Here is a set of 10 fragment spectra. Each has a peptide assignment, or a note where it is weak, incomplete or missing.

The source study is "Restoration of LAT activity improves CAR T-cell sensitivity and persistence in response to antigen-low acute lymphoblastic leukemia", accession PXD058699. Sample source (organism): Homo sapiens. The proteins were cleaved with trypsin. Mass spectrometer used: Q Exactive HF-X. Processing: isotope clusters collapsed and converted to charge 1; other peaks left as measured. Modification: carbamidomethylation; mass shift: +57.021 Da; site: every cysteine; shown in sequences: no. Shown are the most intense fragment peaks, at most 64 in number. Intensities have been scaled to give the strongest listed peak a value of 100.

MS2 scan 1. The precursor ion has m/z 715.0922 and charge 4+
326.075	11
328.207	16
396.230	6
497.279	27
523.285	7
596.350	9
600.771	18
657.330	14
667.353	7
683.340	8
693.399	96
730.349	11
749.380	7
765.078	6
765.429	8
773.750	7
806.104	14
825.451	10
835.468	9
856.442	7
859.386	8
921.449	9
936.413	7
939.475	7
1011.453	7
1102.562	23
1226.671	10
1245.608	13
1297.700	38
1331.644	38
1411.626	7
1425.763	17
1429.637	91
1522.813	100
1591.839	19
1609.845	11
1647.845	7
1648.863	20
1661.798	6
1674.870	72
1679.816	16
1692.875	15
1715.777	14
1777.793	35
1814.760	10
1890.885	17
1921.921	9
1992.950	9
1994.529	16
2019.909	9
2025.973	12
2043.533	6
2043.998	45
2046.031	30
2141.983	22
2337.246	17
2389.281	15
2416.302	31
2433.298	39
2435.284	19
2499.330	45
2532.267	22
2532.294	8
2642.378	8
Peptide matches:
1. SGT(+79.97)PPR(+6.02)QGSITS(+79.97)PQANEQSVTPQR(+6.02)R(+6.02), toss-up, 45%
2. S(+79.97)GTPPR(+6.02)QGSITS(+79.97)PQANEQSVTPQR(+6.02)R(+6.02), long shot, 30%
3. SGT(+79.97)PPR(+6.02)QGSIT(+79.97)SPQANEQSVTPQR(+6.02)R(+6.02), long shot, 5%
The fragments leave the site open.
Interpreted peaks (first sequence):
y(13) 1522.813
y(11) 1297.700
y(14)-98 1591.839
y(12) 1425.763
y(21)-98 2337.246
y(15)-98 1692.875
b(3) 326.075
y(10) 1226.671
y(18)^3 683.340
y(22) 2532.294
b(9)-18 936.413
b(9)-98 856.442

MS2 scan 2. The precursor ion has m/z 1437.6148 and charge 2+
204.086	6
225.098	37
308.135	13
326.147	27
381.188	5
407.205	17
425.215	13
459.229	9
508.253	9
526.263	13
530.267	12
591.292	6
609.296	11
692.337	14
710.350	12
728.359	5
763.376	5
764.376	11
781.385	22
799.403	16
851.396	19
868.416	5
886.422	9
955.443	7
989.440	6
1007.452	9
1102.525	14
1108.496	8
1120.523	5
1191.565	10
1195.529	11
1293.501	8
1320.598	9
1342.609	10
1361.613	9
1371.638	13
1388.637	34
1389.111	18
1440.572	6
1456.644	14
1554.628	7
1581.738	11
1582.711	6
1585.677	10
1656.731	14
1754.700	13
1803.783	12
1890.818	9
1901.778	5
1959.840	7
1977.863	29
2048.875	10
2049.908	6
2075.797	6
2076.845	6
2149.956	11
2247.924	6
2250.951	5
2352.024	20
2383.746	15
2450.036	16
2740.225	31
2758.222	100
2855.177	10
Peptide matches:
1. SHTVTTTASSFAENFSTSS(+79.97)SSFAYDR(+6.02), likely, 65%
2. SHTVTTTASSFAENFSTS(+79.97)SSSFAYDR(+6.02), long shot, 25%
The fragments leave the site open.
Interpreted peaks (first sequence):
b(2) 225.098
precursor-98^2 1388.637
y(18)-98 1977.863
b(3) 326.147
b(8)-18 781.385
y(22)-98 2352.024
y(7) 851.396
b(4)-18 407.205
b(8) 799.403
y(22) 2450.036
b(11)-18 1102.525
y(13)-98 1456.644
y(15)-98 1656.731
b(3)-18 308.135
y(15) 1754.700
b(5) 526.263
b(4) 425.215
y(16)-98 1803.783
b(7)-18 710.350
y(4) 530.267
y(20)-98 2149.956
b(6)-18 609.296
y(11)-98 1195.529
b(15) 1581.738
y(6) 764.376
y(19)-98 2048.875
y(14)-98 1585.677
b(12) 1191.565
y(12)-98 1342.609
y(3) 459.229
b(9) 886.422
b(13) 1320.598
y(9)-98 1007.452
b(5)-18 508.253
y(17)-98 1890.818
y(11) 1293.501
y(10)-98 1108.496
y(13) 1554.628
b(10)-18 955.443
y(12) 1440.572
y(20) 2247.924
y(18) 2075.797
y(18)-98^2 989.440
b(11) 1120.523
b(7) 728.359
y(21)-98 2250.951
b(9)-18 868.416
y(16) 1901.778

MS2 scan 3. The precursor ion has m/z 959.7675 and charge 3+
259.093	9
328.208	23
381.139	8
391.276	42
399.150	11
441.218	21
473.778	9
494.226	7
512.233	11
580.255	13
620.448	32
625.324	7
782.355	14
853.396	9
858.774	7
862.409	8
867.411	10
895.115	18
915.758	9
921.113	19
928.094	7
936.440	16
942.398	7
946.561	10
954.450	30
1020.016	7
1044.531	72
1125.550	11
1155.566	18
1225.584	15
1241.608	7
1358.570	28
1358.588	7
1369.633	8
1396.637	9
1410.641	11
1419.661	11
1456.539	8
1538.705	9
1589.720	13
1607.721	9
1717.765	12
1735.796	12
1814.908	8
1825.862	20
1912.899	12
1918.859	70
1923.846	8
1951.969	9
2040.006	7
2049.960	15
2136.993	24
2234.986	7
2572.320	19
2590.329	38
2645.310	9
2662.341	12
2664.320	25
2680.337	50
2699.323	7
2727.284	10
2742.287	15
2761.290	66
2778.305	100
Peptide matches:
1. EEASLLSHSPGTSNQS(+79.97)QPCS(+79.97)PK(+4.03)PIR(+6.02), very likely, 95%
Chemical formula: C106[13C]6H181[2H]4N35O47P2S | Precursor mass error: -0.1 ppm | Matched intensity: 38%
Interpreted peaks:
y(8) 1044.531
y(3) 391.276
y(5) 620.448
b(9) 954.450
y(19)-98 2136.993
y(16)-98 1825.862
y(9)-17 1155.566
b(9)-18 936.440
y(22)-98^2 1225.584
y(18)-98 2049.960
b(17)-98 1735.796
y(17)-98 1912.899
b(14) 1410.641
y(20)-98^2 1125.550
b(5)-18 512.233
b(4)-18 399.150
y(8)-98 946.561
b(8) 867.411
b(2) 259.093
y(8)-98^2 473.778
b(16)-98 1607.721
b(15) 1538.705
y(16) 1923.846
y(10)-98 1241.608
y(19) 2234.986
b(6)-18 625.324

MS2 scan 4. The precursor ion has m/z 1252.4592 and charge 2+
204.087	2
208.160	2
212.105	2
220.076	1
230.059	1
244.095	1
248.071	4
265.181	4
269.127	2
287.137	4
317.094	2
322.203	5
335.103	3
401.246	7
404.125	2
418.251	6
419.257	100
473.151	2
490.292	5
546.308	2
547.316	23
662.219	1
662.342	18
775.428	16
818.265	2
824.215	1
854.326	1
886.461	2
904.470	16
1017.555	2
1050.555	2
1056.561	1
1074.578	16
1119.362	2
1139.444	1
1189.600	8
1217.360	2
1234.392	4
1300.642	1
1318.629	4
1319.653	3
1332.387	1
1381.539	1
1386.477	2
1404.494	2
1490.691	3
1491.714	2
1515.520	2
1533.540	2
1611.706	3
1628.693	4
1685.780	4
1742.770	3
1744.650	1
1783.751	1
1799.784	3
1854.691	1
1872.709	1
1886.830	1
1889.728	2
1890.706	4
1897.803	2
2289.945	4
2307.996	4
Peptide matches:
1. CSSS(+79.97)SGGGS(+79.97)SGDEDGLELDGAPGGGK(+4.03), long shot, 20%
2. CSSS(+79.97)SGGGSS(+79.97)GDEDGLELDGAPGGGK(+4.03), long shot, 20%
3. CSSSSGGGS(+79.97)S(+79.97)GDEDGLELDGAPGGGK(+4.03), long shot, 20%
4. CSSSS(+79.97)GGGS(+79.97)SGDEDGLELDGAPGGGK(+4.03), long shot, 15%
The fragments leave the site open.
Interpreted peaks (first sequence):
y(5) 419.257
y(7) 547.316
y(8) 662.342
y(10) 904.470
y(12) 1074.578
y(9) 775.428
y(13) 1189.600
y(6) 490.292
y(4) 322.203
y(3) 265.181
b(2) 248.071
b(3) 335.103
y(16) 1490.691
y(2) 208.160
y(10)-18 886.461
b(3)-18 317.094
internal PGGG 269.127
y(11) 1017.555
b(4)-98 404.125
internal PGG 212.105
b(8)-98 662.219
y(14)-18 1300.642
y(19)-18 1783.751
a(2) 220.076
y(12)-18 1056.561
internal DGA 244.095
b(2)-18 230.059

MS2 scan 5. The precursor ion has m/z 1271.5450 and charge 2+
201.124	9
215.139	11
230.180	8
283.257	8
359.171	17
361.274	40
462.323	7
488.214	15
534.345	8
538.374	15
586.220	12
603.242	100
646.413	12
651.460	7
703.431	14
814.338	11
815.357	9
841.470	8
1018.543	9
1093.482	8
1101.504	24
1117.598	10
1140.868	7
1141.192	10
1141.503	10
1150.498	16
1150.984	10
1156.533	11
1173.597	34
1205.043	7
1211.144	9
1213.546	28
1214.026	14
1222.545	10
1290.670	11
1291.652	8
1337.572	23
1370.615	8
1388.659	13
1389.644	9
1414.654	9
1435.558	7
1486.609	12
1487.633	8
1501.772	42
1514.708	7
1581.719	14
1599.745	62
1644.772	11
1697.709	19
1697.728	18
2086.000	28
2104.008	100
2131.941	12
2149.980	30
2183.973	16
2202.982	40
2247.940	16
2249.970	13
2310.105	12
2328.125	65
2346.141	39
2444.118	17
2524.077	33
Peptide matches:
1. EIPFNEDPNPNTHS(+79.97)S(+79.97)GPSTPLK(+4.03), long shot, 35%
2. EIPFNEDPNPNT(+79.97)HSS(+79.97)GPSTPLK(+4.03), long shot, 30%
3. EIPFNEDPNPNT(+79.97)HS(+79.97)SGPSTPLK(+4.03), long shot, 20%
The fragments leave the site open.
Interpreted peaks (first sequence):
internal PFNED 603.242
y(15)-98 1599.745
y(3) 361.274
y(20)-98^2 1101.504
y(15) 1697.728
internal PFN 359.171
y(20)^2 1150.498
internal PFNE 488.214
y(7) 703.431
y(13)-98 1388.659
y(13) 1486.609
y(6) 646.413
a(2) 215.139
precursor-98^2 1222.545
b(13)-18 1487.633
y(4) 462.323

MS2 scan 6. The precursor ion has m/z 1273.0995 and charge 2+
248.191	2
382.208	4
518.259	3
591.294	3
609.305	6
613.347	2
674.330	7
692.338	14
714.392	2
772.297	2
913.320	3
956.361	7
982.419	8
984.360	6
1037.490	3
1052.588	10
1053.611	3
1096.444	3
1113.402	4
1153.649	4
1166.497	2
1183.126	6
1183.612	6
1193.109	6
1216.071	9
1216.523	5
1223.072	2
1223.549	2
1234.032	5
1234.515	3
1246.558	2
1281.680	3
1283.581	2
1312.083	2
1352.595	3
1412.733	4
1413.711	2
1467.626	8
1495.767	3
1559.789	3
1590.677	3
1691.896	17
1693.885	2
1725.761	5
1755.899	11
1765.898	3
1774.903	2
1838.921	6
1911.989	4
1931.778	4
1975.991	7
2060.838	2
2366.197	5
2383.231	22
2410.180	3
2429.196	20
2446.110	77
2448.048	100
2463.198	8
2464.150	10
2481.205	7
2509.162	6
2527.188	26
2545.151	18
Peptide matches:
1. EQTLHT(+79.97)PVM(+15.99)MQTPQLTSTIMR(+6.02), very likely, 95%
Chemical formula: C97[13C]6H176N29O37PS3 | Precursor mass error: -1.5 ppm | Matched intensity: 18%
Interpreted peaks:
y(15)-64 1691.896
b(6)-98 692.338
y(15) 1755.899
y(9) 1052.588
y(17)-98 1975.991
y(16)-98 1838.921
b(5) 609.305
y(12) 1412.733
y(10) 1153.649
y(11) 1281.680
b(5)-18 591.294
y(17)^2 1037.490
y(13) 1559.789
b(13) 1590.677
b(6)-18 772.297
y(6) 714.392
y(5) 613.347

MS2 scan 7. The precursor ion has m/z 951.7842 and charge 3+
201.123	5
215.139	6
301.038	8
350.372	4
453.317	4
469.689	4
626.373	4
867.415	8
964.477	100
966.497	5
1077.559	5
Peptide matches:
1. LSYPPHSVS(+79.97)PTDINTSLPPMSSFHR(+6.02), long shot, 30%
2. LSYPPHS(+79.97)VSPTDINTSLPPMSSFHR(+6.02), long shot, 10%
3. LSYPPHSVSPTDINTS(+79.97)LPPMSSFHR(+6.02), long shot, 5%
4. LSYPPHSVSPT(+79.97)DINTSLPPMSSFHR(+6.02), long shot, 5%
The fragments leave the site open.
Interpreted peaks (first sequence):
y(8) 964.477
y(7) 867.415
y(9) 1077.559
b(2) 201.123

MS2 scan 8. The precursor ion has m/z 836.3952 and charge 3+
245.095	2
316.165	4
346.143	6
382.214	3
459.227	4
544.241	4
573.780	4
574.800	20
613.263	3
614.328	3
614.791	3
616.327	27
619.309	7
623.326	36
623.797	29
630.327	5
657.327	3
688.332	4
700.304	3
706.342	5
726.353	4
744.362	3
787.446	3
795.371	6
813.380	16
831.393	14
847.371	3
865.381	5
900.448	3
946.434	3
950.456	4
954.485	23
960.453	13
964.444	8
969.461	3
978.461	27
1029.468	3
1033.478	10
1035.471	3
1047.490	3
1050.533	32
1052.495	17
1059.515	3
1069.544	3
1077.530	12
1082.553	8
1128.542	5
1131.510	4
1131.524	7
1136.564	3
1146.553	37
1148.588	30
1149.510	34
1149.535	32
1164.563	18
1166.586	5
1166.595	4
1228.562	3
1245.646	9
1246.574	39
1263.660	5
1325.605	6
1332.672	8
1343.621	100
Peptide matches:
1. IPM(+15.99)TPTSSFVSPPPPTAS(+79.97)PHSNR(+6.02), likely, 80%
2. IPM(+15.99)TPTSSFVSPPPPT(+79.97)ASPHSNR(+6.02), long shot, 10%
3. PIM(+15.99)TPTSSFVSPPPPTAS(+79.97)PHSNR(+6.02), long shot, 5%
Interpreted peaks (first sequence):
y(12) 1343.621
y(11) 1246.574
b(11)-18 1146.553
y(12)-98^2 623.326
y(10) 1149.510
y(11)-98 1148.588
y(5) 616.327
b(9) 978.461
y(9)-98 954.485
y(11)-98^2 574.800
b(11) 1164.563
b(8)-18 813.380
b(8) 831.393
b(9)-18 960.453
b(10) 1077.530
y(12)-98 1245.646
y(13)-98 1332.672
internal PTSSFV 619.309
internal PM(+15.99)T 346.143
y(12)-18 1325.605
b(4) 459.227
b(7)-18 726.353
y(10)-18 1131.510
internal PM(+15.99)TPT 544.241
y(3) 382.214
b(10)-18 1059.515
b(7) 744.362
a(11) 1136.564
y(11)-18 1228.562
b(6) 657.327
internal PM(+15.99) 245.095

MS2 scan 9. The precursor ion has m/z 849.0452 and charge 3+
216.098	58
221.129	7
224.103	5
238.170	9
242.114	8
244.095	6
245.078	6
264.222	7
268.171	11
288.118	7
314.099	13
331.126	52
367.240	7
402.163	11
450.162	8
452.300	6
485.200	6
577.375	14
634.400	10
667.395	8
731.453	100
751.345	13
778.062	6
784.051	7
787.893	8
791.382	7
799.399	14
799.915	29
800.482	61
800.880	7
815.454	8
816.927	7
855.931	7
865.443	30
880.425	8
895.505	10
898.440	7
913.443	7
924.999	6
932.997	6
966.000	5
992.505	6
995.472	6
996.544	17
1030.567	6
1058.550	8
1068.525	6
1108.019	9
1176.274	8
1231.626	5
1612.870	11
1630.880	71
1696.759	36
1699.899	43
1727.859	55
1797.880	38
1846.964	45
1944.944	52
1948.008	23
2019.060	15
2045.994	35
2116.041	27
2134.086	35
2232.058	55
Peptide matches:
1. SQDATFS(+79.97)PGSEQAEK(+4.03)S(+79.97)PGPIVSR(+6.02), likely, 80%
2. SQDAT(+79.97)FSPGSEQAEK(+4.03)S(+79.97)PGPIVSR(+6.02), long shot, 15%
3. SQDATFSPGS(+79.97)EQAEK(+4.03)S(+79.97)PGPIVSR(+6.02), long shot, 5%
The fragments leave the site open.
Interpreted peaks (first sequence):
y(7) 731.453
y(16)-98 1630.880
y(8)-98 800.482
b(2) 216.098
y(21)-98 2232.058
b(3) 331.126
y(18)-98 1944.944
y(17)-98 1797.880
y(19)-98 2045.994
y(5) 577.375
b(3)-17 314.099
b(4) 402.163
y(2) 268.171
y(6) 634.400
y(20)^2 1108.019
internal PGS 242.114
y(14)^2 787.893
y(3) 367.240
internal DAT 288.118
y(16)-18^2 855.931
y(8) 898.440
internal QD 244.095
b(5)-18 485.200
y(9) 1030.567
internal PGS-18 224.103

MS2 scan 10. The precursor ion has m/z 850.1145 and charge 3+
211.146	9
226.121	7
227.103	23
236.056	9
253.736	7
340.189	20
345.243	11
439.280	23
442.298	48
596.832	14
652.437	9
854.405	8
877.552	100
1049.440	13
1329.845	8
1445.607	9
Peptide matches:
1. GIPLATGDTS(+79.97)PEPELLPGAPLPPPK(+4.03), toss-up, 45%
2. GIPLATGDT(+79.97)SPEPELLPGAPLPPPK(+4.03), long shot, 5%
3. GIPLAT(+79.97)GDTSPEPELLPGAPLPPPK(+4.03), long shot, 5%
The fragments leave the site open.
Interpreted peaks (first sequence):
y(9) 877.552
y(4) 442.298
y(9)^2 439.280
internal PE 227.103
internal PEL 340.189
y(3) 345.243
y(6) 652.437
b(14) 1445.607
internal IP 211.146
internal PGA 226.121